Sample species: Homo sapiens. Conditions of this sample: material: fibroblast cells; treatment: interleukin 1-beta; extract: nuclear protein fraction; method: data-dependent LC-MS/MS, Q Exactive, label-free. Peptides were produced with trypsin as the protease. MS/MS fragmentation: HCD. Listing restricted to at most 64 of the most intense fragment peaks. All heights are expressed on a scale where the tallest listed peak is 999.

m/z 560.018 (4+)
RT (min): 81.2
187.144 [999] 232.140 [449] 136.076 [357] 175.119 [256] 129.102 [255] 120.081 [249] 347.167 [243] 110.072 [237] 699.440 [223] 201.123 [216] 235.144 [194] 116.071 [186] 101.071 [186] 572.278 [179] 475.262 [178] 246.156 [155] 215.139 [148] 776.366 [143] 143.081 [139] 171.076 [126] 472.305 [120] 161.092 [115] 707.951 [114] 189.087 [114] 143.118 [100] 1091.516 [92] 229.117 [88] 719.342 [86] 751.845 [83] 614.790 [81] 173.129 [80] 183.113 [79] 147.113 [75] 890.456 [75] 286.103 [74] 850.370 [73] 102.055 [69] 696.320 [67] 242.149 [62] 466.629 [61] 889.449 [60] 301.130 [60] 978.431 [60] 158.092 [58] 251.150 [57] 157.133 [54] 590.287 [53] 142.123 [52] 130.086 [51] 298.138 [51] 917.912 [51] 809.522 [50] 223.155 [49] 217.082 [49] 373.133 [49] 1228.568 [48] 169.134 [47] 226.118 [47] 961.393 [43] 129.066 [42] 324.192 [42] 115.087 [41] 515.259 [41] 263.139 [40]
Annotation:
  187.14 a2+
  232.14 y2+
  136.08 immonium Y
  175.12 y1+
  347.17 y3+
  110.07 immonium H
  201.12 LS internal
  101.07 immonium Q
  572.28 y5-H2O+
  475.26 y4+
  215.14 b2+
  171.08 ST-H2O internal
  161.09 ST-CO internal
  189.09 ST internal
  1091.52 y9+
  751.85 y12-NH3++
  614.79 y10++
  173.13 LS-CO internal
  183.11 LS-H2O internal
  850.37 y7+
  102.06 immonium E
  696.32 y11++
  242.15 IQ internal
  301.13 YH internal
  978.43 y8+
  158.09 y1-NH3+
  251.15 HL internal
  590.29 y5+
  917.91 y15++
  223.16 HL-CO internal
  217.08 TD internal
  1228.57 y10+
  961.39 y8-NH3+
Possible peptides:
1. TLSTDSIQYHLQMEDKN[Deamidated]GR - confident, 99%
Modifications: deamidation on N17; Monoisotopic mass: 2236.0430 Da; Share of listed intensity explained: 63%; Bonds covered: 12 of 18; From protein: Fibronectin type-III domain-containing protein 3A (FNDC3A, Q9Y2H6); Position in protein: 978-996; Organism: Homo sapiens; Neutral mass: 2236.043 Da